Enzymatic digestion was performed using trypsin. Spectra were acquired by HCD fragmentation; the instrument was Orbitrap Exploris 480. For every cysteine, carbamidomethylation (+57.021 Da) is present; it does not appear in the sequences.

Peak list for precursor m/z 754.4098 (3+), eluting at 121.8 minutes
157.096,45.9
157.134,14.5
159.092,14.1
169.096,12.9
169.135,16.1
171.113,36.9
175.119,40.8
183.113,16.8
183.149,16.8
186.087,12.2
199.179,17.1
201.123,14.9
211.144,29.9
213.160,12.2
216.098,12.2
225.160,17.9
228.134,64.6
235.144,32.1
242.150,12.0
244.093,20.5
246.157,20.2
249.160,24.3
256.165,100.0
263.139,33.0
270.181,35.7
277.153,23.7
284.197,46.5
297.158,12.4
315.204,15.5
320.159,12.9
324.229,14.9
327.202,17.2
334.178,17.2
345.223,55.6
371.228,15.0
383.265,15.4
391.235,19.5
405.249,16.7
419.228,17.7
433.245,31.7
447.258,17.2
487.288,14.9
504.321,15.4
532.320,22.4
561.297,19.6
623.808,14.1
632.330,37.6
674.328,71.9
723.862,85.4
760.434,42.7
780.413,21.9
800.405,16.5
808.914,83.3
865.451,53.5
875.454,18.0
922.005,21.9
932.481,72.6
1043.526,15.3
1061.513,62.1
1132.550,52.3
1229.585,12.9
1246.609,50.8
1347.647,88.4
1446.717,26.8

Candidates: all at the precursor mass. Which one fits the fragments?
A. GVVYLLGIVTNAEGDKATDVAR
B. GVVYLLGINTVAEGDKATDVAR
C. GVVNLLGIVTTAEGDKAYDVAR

A, peptide GVVYLLGIVTNAEGDKATDVAR.

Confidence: 99%
Peaks accounted for: 157.096 b2, 171.113 internal-LG, 175.119 y1, 183.113 internal-VT-H2O, 186.087 internal-NA, 201.123 internal-VT, 213.160 internal-IV, 216.098 internal-TN, 235.144 internal-VY-CO, 246.157 y2, 249.160 internal-YL-CO, 256.165 b3, 263.139 internal-VY, 270.181 internal-GIV, 277.153 internal-YL, 284.197 internal-LLG, 345.223 y3, 371.228 internal-GIVT, 383.265 internal-LGIV, 391.235 a4, 419.228 b4, 447.258 internal-YLLG, 504.321 a5, 532.320 b5, 561.297 y5, 623.808 y12^2, 632.330 y6, 674.328 y13^2, 723.862 y14^2, 760.434 y7, 780.413 y15^2, 800.405 y16-NH3^2, 808.914 y16^2, 865.451 y17^2, 875.454 y8, 922.005 y18^2, 932.481 y9, 1043.526 y10-H2O, 1061.513 y10, 1132.550 y11, 1229.585 y12-NH3, 1246.609 y12, 1347.647 y13, 1446.717 y14